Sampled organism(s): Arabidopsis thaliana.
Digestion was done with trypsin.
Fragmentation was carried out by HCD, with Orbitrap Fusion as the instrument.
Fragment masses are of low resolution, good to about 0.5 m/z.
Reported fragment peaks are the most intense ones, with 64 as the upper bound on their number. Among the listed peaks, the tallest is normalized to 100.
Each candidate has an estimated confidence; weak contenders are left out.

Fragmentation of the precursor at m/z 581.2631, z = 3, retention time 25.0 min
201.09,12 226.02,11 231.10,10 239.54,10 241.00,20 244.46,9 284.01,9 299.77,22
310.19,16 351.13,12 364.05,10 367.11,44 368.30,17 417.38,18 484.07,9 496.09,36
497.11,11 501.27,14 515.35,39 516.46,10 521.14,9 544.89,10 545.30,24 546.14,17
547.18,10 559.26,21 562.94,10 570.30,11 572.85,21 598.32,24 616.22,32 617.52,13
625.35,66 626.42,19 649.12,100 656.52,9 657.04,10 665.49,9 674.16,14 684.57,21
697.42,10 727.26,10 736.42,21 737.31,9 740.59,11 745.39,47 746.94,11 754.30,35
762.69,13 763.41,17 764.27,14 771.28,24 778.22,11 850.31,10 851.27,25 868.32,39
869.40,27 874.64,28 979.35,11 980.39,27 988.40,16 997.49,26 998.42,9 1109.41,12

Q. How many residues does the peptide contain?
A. Number of residues: 15.

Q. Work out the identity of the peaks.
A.
310.19	y2 +YK
367.11	y3 +G
496.09	y4 +E
625.35	y5 +E
754.30	y6 +E
868.32	y7 +N
997.49	y8 +E
771.28	y13²⁺
201.09	b2 +SL
515.35	b5 +KGE
616.22	b6 +T
745.39	b7 +E
988.40	b9 +EN
559.26	b10²⁺ +E
598.32	b6-H2O
497.11	y4 13C
516.46	b5 13C
626.42	y5 13C
869.40	y7 13C
998.42	y8 13C

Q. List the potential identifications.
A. SLKGETEENEEEGYK
ID confidence: very strong
Could also be: none

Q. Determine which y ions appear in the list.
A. y2, y3, y4, y5, y6, y7, y8 and y13.

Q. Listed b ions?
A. b2, b5, b6, b7, b9 and b10.

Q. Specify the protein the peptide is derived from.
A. Monooxygenase 2 (MO2, O81816), residues 326 to 340 (not unique: other genes encoding it, 1).